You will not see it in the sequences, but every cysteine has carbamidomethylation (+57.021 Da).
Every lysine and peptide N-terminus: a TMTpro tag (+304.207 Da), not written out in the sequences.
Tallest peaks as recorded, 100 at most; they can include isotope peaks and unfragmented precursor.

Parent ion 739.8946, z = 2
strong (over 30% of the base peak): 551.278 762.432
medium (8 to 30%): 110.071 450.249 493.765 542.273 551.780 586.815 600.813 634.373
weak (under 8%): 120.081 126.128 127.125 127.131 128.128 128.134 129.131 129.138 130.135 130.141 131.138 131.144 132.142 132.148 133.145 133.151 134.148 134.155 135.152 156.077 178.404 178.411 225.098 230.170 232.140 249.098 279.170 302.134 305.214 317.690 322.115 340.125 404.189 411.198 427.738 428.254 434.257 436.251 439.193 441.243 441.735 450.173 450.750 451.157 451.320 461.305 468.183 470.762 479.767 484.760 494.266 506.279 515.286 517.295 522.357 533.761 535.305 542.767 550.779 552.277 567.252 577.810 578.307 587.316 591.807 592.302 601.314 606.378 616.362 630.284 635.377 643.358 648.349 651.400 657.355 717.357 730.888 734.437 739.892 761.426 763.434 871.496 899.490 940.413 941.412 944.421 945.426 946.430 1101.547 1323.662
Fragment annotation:
* 279.170 = y2
* 717.357 = y6
* 434.257 = b1
* 535.305 = b2
* 634.373 = b3
* 762.432 = b4
* 899.490 = b5
* 450.249 = b5 2+
* 493.765 = b6 2+
* 1101.547 = b7
* 551.278 = b7 2+
* 600.813 = b8 2+
* 657.355 = b9 2+
* 517.295 = b2-H2O
* 616.362 = b3-H2O
* 441.243 = b5-H2O 2+
* 441.735 = b5-NH3 2+
* 484.760 = b6-H2O 2+
* 542.273 = b7-H2O 2+
* 542.767 = b7-NH3 2+
* 591.807 = b8-H2O 2+
* 648.349 = b9-H2O 2+
* 606.378 = a3
* 734.437 = a4
* 871.496 = a5
* 730.888 = prec-H2O 2+
* 739.892 = prec 2+
* 225.098 = int(HS)
* 302.134 = int(SDV)
* 322.115 = int(HSD-H2O)
* 340.125 = int(HSD)
* 439.193 = int(HSDV)
* 468.183 = int(QHSD)
* 110.071 = immonium H
* 120.081 = immonium F
* 305.214 = cleaved tag
* 126.128 = tag reporter
* 127.125 = tag reporter
* 127.131 = tag reporter
* 128.128 = tag reporter
* 128.134 = tag reporter
* 129.131 = tag reporter
* 129.138 = tag reporter
* 130.135 = tag reporter
* 130.141 = tag reporter
* 131.138 = tag reporter
* 131.144 = tag reporter
* 132.142 = tag reporter
* 132.148 = tag reporter
* 133.145 = tag reporter
* 133.151 = tag reporter
* 134.148 = tag reporter
* 134.155 = tag reporter
* 135.152 = tag reporter
* 450.750 = b5 2+ M+1
* 494.266 = b6 2+ M+1
* 551.780 = b7 2+ M+1
* 552.277 = b7 2+ M+2
* 601.314 = b8 2+ M+1
* 635.377 = b3 M+1
* 763.434 = b4 M+1
Peptide candidates:
* ETVQHSDVLF (near certain)
PTMs: only the fixed ones
Elemental formula: C60[13C]7H104N14[15N]2O21
Monoisotopic mass: 1477.7737 Da
Error: +0.6 ppm
Backbone bonds with an ion: 9 of 9
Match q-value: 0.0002
Protein match: Pyrroline-5-carboxylate reductase 1, mitochondrial (PYCR1, P32322)
Residues: 58-67
Species: Homo sapiens
Neutral mass: 1477.775 Da
Cleavage: one end was not made by the enzyme

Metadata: In terms of species, the sample is from Homo sapiens. Sample details: strain: HCT116; material: cell lysate; extract: soluble fraction after 48-58 °C heat gradient; multiplexed treatments: water control, O-acetyl-ADP-ribose, ADP-ribose, nicotinamide, NAD, AMP (1 mM each). Peptides were generated by digestion with trypsin. Peptides were fragmented with HCD and the spectra were recorded on Orbitrap Fusion Lumos.